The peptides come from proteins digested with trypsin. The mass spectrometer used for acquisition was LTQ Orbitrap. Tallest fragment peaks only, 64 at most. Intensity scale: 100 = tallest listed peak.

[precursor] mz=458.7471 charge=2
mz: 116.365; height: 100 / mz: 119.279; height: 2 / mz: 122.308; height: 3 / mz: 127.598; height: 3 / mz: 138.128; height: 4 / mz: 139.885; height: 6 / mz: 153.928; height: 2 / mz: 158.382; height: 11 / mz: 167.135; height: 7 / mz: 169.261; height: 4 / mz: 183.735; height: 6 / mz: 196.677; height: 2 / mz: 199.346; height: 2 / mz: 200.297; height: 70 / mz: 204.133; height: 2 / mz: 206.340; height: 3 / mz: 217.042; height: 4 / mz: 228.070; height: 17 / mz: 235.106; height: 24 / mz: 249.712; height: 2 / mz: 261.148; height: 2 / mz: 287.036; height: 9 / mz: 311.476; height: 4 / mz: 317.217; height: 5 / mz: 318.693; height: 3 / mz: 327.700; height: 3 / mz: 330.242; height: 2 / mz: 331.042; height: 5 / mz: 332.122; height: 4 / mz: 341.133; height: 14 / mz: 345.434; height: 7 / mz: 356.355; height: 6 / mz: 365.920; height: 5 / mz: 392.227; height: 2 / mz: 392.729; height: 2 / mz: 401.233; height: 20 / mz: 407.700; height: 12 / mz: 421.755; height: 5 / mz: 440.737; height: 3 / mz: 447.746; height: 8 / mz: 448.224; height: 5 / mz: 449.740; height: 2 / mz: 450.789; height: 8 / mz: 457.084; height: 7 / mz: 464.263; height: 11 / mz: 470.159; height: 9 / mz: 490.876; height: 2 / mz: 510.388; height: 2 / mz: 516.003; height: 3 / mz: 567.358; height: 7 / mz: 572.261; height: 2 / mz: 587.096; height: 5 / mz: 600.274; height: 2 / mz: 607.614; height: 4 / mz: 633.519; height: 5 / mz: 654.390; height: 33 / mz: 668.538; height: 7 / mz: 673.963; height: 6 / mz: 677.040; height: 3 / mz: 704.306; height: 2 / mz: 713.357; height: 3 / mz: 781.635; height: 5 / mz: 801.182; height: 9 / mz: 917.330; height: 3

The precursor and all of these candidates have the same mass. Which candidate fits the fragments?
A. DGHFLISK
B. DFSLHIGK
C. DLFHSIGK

DFSLHIGK, candidate B. Matching the b and y ions to the spectrum gives 1 for A, 8 for B and 5 for C.

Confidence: 0.95
Peak identities:
204.133	y2
317.217	y3
567.358	y5
654.390	y6
327.700	y6++
401.233	y7++
600.274	b5
713.357	b6
318.693	y6-H2O++
392.227	y7-H2O++
332.122	b3-H2O
235.106	a2
449.740	parent-H2O++
392.729	y7-H2O++ M+1